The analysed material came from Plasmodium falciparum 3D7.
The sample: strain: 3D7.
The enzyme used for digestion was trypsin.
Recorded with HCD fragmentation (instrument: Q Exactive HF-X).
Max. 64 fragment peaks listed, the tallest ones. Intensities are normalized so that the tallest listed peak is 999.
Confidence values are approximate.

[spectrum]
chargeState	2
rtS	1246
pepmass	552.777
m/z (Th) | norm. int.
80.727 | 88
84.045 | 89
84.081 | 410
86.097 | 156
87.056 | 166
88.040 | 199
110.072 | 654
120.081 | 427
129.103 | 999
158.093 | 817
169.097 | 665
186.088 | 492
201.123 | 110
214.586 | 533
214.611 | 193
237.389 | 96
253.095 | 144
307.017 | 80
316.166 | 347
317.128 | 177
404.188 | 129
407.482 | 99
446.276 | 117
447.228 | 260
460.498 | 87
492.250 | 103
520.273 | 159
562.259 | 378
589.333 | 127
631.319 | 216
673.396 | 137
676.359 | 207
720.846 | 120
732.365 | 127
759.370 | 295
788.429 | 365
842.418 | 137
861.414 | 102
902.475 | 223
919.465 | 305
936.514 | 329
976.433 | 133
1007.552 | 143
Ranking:
1. NAMDNLNGKK 0.90
Formula: C44H77N15O16S
Matched intensity: 39%
Protein: Polyadenylate-binding protein (PF3D7_1224300, Q8I5H4)
Organism: Plasmodium falciparum
Precursor neutral mass: 1103.539 Da
Annotation:
y1-H2O	129.103
a2	158.093
b2	186.088
K-NH3 immonium	84.081
y7	788.429
y8	919.465
D immonium	88.040
b3	317.128
a1	87.056
L/I immonium	86.097
y6	673.396
y4	446.276